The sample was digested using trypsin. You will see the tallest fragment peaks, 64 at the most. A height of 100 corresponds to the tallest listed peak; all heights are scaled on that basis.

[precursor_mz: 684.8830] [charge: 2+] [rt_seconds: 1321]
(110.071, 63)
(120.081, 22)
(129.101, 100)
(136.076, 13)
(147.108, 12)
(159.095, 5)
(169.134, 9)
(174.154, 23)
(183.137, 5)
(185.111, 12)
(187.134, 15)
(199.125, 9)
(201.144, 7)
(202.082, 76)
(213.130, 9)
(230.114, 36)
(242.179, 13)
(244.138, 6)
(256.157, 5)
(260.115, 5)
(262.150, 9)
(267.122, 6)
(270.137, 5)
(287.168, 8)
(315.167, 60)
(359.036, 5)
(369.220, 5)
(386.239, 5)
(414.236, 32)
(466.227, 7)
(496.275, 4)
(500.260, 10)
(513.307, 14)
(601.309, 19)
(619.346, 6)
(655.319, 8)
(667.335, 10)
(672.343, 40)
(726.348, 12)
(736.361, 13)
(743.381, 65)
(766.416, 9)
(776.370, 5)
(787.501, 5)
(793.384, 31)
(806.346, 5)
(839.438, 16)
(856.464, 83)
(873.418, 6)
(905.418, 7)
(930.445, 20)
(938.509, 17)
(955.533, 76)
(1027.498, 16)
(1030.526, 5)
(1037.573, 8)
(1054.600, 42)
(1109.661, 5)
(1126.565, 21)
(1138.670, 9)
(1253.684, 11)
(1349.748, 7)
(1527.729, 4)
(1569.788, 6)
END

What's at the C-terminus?
Asparagine (N).

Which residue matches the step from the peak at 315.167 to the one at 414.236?
The residue mass of valine (V) is 99.068, which matches the gap of 99.069.

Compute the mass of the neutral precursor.
Mass (neutral) 1367.751 Da, computed as (m/z − 1.00728) × 2.

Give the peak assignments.
m/z 230.114: y2 +PN
m/z 500.260: y4 +NR
m/z 601.309: y5 +T
m/z 672.343: y6 +A
m/z 743.381: y7 +A
m/z 856.464: y8 +I
m/z 955.533: y9 +V
m/z 1054.600: y10 +V
m/z 202.082: b2 +SN
m/z 315.167: b3 +I
m/z 414.236: b4 +V
m/z 513.307: b5 +V
m/z 655.319: y6-NH3
m/z 726.348: y7-NH3
m/z 839.438: y8-NH3
m/z 938.509: y9-NH3
m/z 1037.573: y10-NH3
m/z 496.275: b5-NH3
m/z 287.168: a3
m/z 386.239: a4

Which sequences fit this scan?
1. SNIVVIAATNRPN - 99%

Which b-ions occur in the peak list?
b2, b3, b4 and b5.

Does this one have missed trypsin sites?
No.